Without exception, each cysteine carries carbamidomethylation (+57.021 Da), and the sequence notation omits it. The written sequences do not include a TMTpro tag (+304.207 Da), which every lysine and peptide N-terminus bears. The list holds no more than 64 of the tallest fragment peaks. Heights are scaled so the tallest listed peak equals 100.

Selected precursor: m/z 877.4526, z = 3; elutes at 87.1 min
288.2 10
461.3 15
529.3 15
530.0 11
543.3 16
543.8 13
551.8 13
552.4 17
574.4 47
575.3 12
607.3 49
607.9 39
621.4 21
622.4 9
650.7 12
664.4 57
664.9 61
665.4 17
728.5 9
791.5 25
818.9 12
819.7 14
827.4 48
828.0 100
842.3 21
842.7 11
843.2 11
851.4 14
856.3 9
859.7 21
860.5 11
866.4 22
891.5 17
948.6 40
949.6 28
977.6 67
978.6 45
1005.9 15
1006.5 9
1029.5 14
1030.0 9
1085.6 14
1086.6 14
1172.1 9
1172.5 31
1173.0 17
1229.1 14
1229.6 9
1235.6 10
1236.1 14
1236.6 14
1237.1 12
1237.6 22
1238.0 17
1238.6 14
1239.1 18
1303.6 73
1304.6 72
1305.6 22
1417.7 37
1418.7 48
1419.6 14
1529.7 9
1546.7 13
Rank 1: GVLPGYGHQNPNDWGLGFEIR, confident
PTMs: only the fixed ones; Formula: C114[13C]7H177N31[15N]2O33; Calculated monoisotopic mass: 2629.3362 Da; Cleavages seen: 13 of 20; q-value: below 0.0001; Precursor neutral mass: 2629.336 Da; Residues the ladder does not order: G1-V2, P4-G5, P11-D13, G15-L16, G17-E19
Assignments: y2+ = 288.2, b2+ = 461.3, b8++ = 543.3, b3+ = 574.4, b3+ M+1 = 575.3, b9++ = 607.3, y5+ = 621.4, y5+ M+1 = 622.4, b10++ = 664.4, b5+ = 728.5, y7+ = 791.5, b13++ = 827.4, y14++ = 842.3, b6+ = 891.5, b7+ = 948.6, b7+ M+1 = 949.6, y8+ = 977.6, y8+ M+1 = 978.6, b16++ = 1005.9, y18++ = 1029.5, b8+ or y19++ = 1085.6, b19++ = 1172.5, b20++ = 1229.1, y11+ = 1303.6, y11+ M+1 = 1304.6, y12+ = 1417.7

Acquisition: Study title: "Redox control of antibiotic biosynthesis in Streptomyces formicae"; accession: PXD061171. The sample was taken from Streptomyces formicae. Experimental condition: material: whole-cell biomass; medium: SFM agar; time: 5 days growth. The protease used was trypsin. Acquisition: CID on Orbitrap Eclipse. Low-resolution MS/MS; allow 0.5 m/z on fragment masses.